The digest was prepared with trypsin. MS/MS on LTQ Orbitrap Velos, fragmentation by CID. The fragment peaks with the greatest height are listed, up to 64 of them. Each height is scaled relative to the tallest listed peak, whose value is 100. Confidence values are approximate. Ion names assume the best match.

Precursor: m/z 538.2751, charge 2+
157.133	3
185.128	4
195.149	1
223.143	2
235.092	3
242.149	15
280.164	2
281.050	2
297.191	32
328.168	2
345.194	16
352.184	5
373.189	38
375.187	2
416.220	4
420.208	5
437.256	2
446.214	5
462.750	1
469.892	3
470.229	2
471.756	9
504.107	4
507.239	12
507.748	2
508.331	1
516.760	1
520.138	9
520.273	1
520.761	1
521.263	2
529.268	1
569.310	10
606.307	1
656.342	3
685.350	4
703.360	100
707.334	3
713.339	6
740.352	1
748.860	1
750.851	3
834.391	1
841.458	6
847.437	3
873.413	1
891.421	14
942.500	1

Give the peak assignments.
235.092 y2 +TD, 420.208 y4 +GK, 507.239 y5 +S, 606.307 y6 +V, 703.360 y7 +P, 352.184 y7^2+, 891.421 y9 +GM, 446.214 y9^2+, 185.128 b2 +AL, 242.149 b3 +G, 373.189 b4 +M, 569.310 b6 +PV, 656.342 b7 +S, 841.458 b9 +GK, 942.500 b10 +T, 471.756 b10^2+, 685.350 y7-H2O, 873.413 y9-H2O, 462.750 b10-H2O^2+, 157.133 a2, 345.194 a4, 529.268 precursor-H2O^2+, 328.168 int MPV

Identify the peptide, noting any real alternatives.
1) ALGMPVSGKTD 99%

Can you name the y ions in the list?
y2, y4, y5, y6, y7 and y9.

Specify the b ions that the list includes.
b2, b3, b4, b6, b7, b9 and b10.